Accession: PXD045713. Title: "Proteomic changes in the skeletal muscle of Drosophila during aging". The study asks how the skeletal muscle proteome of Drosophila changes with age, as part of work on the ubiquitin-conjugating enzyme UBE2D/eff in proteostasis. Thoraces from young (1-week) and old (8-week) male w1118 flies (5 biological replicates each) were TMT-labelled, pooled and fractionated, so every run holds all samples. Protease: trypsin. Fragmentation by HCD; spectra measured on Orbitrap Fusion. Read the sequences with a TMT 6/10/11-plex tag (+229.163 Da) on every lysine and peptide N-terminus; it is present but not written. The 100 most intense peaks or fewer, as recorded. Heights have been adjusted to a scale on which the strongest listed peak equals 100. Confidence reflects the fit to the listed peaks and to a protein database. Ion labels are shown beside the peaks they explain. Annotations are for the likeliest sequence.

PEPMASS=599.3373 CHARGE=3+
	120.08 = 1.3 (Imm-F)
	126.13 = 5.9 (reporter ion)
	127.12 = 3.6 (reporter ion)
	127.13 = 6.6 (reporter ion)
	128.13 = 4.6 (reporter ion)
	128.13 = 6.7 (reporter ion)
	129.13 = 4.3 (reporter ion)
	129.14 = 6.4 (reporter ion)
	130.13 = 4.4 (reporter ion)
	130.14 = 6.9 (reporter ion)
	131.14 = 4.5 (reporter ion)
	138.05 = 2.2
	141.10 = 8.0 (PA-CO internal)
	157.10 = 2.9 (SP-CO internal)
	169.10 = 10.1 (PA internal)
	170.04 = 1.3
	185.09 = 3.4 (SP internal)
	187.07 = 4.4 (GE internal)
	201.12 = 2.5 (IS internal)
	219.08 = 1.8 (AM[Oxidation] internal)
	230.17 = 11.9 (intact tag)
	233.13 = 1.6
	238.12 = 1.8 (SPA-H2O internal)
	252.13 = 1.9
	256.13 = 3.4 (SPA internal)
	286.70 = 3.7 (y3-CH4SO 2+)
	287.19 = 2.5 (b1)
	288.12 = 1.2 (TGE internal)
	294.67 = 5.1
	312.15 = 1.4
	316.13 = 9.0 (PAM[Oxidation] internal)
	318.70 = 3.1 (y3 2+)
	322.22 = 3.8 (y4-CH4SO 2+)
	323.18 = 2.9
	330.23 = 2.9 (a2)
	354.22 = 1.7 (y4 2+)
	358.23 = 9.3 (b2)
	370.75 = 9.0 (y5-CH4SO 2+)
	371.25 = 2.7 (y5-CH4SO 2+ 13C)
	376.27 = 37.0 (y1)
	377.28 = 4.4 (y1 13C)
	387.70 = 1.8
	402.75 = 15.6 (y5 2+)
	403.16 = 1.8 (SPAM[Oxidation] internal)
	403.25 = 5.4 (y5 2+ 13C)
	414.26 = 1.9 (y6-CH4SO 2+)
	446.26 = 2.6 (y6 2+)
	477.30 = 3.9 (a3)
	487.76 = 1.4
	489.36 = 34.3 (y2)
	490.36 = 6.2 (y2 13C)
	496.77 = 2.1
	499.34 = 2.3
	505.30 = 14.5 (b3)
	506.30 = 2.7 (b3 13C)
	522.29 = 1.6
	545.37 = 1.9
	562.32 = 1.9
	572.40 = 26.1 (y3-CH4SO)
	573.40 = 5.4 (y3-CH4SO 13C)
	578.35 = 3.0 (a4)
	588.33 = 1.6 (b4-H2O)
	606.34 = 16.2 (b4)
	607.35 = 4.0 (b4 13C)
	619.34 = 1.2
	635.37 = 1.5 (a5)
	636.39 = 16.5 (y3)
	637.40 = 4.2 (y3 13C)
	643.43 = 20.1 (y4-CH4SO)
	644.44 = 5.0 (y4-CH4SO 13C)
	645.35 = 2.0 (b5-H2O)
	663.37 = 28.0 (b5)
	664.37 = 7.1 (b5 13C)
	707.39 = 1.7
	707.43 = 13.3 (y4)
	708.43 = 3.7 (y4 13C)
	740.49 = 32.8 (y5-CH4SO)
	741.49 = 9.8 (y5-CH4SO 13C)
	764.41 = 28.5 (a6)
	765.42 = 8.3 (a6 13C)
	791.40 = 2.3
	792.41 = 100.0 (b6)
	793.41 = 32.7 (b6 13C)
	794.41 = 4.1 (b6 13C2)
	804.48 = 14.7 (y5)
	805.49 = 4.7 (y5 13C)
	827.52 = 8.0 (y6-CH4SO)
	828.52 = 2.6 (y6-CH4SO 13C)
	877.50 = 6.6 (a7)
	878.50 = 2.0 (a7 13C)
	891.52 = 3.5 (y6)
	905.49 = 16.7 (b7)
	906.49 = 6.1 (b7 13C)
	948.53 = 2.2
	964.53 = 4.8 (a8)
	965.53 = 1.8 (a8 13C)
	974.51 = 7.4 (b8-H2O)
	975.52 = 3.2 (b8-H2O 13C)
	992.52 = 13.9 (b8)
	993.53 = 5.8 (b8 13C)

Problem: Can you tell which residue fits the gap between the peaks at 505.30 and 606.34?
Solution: Subtraction gives 101.04, which matches the residue mass of threonine (T) (101.05).

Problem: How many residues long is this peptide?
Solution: Length: 13 residues.

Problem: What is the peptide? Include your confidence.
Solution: GAFTGEISPAM[Oxidation]LK
Est. probability: 0.99
Not ruled out: nothing close

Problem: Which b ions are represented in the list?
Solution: b1, b2, b3, b4, b5, b6, b7 and b8.

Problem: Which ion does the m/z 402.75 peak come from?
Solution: Peak m/z 402.75 -> y5 2+: the last 5 residues (PAMLK), charge 2+.

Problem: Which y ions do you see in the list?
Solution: y1, y2, y3, y4, y5 and y6.